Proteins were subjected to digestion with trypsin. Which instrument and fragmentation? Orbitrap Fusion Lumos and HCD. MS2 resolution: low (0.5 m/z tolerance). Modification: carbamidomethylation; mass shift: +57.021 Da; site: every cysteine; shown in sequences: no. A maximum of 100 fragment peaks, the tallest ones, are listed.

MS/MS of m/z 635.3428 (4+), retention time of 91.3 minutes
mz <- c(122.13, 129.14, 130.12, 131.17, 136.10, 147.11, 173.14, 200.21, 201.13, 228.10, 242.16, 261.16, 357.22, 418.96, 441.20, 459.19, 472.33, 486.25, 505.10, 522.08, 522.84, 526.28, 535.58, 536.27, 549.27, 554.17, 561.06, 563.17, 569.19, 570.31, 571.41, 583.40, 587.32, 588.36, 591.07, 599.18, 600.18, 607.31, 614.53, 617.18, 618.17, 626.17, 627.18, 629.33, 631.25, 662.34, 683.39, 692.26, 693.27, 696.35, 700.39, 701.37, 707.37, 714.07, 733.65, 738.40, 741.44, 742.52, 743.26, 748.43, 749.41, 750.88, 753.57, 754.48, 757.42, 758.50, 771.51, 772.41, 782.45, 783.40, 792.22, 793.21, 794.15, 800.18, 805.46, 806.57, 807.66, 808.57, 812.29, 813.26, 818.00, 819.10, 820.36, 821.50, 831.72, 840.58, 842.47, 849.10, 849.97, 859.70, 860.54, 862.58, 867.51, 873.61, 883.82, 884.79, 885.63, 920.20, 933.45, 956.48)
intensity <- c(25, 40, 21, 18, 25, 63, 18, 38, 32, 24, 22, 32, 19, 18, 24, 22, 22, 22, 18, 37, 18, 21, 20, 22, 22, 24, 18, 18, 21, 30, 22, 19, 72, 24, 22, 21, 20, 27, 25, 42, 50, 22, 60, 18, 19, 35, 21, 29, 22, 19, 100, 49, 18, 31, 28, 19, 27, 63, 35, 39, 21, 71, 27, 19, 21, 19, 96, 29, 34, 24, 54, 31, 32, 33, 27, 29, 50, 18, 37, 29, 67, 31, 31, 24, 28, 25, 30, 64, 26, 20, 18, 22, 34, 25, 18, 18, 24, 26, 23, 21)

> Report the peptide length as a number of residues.
25 residues.

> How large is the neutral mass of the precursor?
Neutral mass = 4 × (m/z − 1.00728) = 2537.342 Da.

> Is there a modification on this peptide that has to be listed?
None.

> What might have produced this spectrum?
1. NLEKGLGADGVDKDAVNAAIQQAIK - 0.99

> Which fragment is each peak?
{"y1-H2O+": 129.14, "y1+": 147.11, "a2+": 200.21, "b2+": 228.10, "y2-H2O+": 242.16, "b3+": 357.22, "y4+": 459.19, "y5+": 587.32, "y5+ M+1": 588.36, "y6+": 700.39, "y6+ M+1": 701.37, "b15++": 742.52, "y14++": 743.26, "y7+": 771.51, "y7+ M+1": 772.41, "b16++ or y15++": 792.22, "y8+": 842.47, "b17++": 849.10, "b19++": 920.20, "y9+": 956.48}

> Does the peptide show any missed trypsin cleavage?
The count is 2, after K4 and K13.

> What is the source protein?
Cytoplasmic 60S subunit biogenesis factor ZNF622 (Znf622, Q91VY9), residues 115 to 139 (shared; other genes: 1).

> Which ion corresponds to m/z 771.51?
m/z 771.51: y7+, the last 7 residues (AIQQAIK), charge 1+.

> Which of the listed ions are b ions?
b2, b3, b15, b17 and b19.